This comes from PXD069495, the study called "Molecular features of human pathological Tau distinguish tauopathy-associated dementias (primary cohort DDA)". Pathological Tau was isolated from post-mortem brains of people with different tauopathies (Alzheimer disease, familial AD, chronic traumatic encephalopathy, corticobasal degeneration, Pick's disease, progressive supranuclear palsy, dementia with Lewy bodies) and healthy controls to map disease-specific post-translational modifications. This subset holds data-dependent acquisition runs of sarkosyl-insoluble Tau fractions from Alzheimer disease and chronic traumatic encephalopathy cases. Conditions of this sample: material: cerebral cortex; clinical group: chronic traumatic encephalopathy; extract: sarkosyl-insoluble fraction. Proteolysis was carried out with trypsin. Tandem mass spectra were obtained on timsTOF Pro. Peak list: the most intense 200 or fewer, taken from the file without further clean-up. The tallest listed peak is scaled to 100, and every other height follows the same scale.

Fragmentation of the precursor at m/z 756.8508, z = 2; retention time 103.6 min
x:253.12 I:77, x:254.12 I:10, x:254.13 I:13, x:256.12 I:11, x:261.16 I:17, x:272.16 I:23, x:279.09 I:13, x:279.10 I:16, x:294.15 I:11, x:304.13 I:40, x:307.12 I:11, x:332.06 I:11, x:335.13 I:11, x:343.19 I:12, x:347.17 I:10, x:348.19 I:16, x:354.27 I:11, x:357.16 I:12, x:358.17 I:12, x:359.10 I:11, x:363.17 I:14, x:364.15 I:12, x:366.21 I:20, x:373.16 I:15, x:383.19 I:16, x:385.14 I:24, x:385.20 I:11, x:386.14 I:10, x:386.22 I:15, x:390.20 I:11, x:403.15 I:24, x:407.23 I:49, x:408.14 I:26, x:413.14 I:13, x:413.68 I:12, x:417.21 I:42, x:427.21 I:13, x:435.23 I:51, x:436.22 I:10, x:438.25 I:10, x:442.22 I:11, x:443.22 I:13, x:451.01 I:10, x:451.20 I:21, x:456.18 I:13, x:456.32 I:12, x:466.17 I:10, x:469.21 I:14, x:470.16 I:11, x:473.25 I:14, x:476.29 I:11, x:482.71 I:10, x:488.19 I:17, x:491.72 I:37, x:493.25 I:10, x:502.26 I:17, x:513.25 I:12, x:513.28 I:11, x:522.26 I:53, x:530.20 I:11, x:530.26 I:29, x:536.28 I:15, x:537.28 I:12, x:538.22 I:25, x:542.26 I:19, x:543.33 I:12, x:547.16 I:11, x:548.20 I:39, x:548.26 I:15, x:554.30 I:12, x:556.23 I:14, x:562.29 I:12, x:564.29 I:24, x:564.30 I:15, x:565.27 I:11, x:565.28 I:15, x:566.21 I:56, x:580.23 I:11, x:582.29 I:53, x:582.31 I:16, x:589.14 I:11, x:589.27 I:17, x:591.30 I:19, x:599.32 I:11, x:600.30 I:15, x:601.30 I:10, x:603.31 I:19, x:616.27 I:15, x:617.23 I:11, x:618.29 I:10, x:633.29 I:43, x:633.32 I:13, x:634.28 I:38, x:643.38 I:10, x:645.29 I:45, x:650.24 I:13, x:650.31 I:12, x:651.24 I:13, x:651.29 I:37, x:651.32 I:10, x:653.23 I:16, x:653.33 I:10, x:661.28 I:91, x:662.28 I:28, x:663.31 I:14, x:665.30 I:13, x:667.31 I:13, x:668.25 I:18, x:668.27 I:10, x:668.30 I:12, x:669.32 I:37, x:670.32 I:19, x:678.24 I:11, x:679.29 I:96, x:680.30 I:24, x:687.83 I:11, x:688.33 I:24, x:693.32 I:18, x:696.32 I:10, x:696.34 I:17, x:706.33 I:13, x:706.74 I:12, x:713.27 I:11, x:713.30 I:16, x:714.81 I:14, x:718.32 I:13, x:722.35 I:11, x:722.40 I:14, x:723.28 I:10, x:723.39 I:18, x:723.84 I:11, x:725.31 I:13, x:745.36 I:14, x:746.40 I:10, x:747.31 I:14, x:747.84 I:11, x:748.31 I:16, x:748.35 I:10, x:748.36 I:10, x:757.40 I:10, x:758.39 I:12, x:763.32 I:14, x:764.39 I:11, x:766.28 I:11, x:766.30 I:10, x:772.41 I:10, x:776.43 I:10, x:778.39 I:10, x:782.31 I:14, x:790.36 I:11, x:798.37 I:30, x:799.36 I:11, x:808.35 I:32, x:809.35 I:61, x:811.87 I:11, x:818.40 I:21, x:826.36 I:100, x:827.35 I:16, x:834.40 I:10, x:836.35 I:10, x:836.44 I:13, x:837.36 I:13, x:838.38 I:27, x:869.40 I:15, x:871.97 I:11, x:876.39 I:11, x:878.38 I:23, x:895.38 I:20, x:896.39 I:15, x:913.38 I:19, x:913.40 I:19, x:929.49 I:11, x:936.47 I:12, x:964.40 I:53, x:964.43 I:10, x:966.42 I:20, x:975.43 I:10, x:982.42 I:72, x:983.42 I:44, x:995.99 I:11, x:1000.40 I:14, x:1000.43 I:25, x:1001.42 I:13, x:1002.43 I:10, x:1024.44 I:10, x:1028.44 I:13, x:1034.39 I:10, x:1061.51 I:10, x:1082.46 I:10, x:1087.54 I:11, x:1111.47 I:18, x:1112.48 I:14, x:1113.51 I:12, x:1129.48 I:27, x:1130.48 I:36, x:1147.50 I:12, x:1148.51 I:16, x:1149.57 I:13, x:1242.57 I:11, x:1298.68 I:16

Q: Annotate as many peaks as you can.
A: 253.12 y2 +SF | 366.21 y3 +L | 600.30 y5 +SF | 834.40 y7 +FS | 279.10 b2 +YD | 408.14 b3 +E | 566.21 b5 +GT | 679.29 b6 +L | 826.36 b7 +F | 913.40 b8 +S | 1000.43 b9 +S | 1147.50 b10 +F | 348.19 y3-H2O | 582.29 y5-H2O | 669.32 y6-H2O | 929.49 y8-H2O | 1087.54 y10-H2O | 548.20 b5-H2O | 661.28 b6-H2O | 808.35 b7-H2O | 895.38 b8-H2O | 982.42 b9-H2O | 1129.48 b10-H2O | 1242.57 b11-H2O | 747.84 p-H2O++ | 748.35 p-NH3++ | 272.16 int(GTL) | 403.15 int(DEGT) | 469.21 int(FSSF) | 254.12 y2 iso1 | 601.30 y5 iso1 | 662.28 b6-H2O iso1 | 670.32 y6-H2O iso1 | 896.39 b8-H2O iso1 | 983.42 b9-H2O iso1 | 1130.48 b10-H2O iso1 | 1148.51 b10 iso1

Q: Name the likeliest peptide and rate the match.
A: YDEGTLFSSFLSF
P(correct): 99%

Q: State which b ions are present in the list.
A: b2, b3, b5, b6, b7, b8, b9 and b10.

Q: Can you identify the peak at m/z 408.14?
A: m/z 408.14, ion b3, the first 3 residues (YDE), charge 1+.

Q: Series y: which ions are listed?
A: y2, y3, y5 and y7.

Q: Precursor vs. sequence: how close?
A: Theory gives m/z 756.8483; the error is then +3.3 ppm.